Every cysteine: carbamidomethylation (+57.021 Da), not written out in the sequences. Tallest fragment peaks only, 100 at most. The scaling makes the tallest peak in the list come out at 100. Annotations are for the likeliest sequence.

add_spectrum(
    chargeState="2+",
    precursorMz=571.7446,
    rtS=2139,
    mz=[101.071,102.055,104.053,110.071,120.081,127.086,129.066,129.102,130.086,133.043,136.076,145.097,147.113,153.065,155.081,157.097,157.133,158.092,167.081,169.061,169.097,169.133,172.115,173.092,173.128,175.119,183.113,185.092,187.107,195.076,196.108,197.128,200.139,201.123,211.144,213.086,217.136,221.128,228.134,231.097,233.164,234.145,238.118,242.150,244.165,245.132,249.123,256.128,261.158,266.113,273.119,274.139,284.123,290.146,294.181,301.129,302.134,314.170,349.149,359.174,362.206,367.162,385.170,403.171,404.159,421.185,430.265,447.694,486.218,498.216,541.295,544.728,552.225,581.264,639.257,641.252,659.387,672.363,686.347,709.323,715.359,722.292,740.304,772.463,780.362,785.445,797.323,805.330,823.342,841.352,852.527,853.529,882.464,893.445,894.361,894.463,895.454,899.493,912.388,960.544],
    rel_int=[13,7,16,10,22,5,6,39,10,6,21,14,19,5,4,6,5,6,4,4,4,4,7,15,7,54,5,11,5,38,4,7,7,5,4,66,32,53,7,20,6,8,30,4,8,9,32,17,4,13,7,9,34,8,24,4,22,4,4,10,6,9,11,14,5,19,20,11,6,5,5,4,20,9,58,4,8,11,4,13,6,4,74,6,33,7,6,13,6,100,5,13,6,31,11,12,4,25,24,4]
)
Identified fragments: {"a1": 102.055, "immonium M": 104.053, "internal-TA-CO": 145.097, "internal-TA-H2O": 155.081, "y1-NH3": 158.092, "internal-TA": 173.092, "y1": 175.119, "b2-H2O": 213.086, "b2": 231.097, "y2-NH3": 273.119, "a3": 274.139, "b3-H2O": 284.123, "y2": 290.146, "b3": 302.134, "b4-H2O": 385.170, "y3-H2O": 403.171, "y3-NH3": 404.159, "y3": 421.185, "y8-H2O++": 447.694, "b5-H2O": 486.218, "y9-H2O++": 498.216, "y4": 552.225, "y5": 639.257, "y6": 740.304, "y7-H2O": 823.342, "y7": 841.352, "y8": 912.388}
Best hit: (+42.01)-STATTSMMDR [99%]
PTMs: acetylation on the N-terminus
Formula: C43H75N13O19S2
Theoretical neutral mass: 1141.4744 Da
Matched intensity: 43%
Cleavages seen: 8 of 9
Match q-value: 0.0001
Neutral mass: 1141.475 Da
Stretches of unproven order: S1-T2

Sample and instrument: Organism(s): Actinia fragacea. Recorded for this sample: material: nematocysts; extract: SDT buffer protein extract, trypsin digest. The proteins were cleaved with trypsin. The mass spectrometer was Q Exactive HF.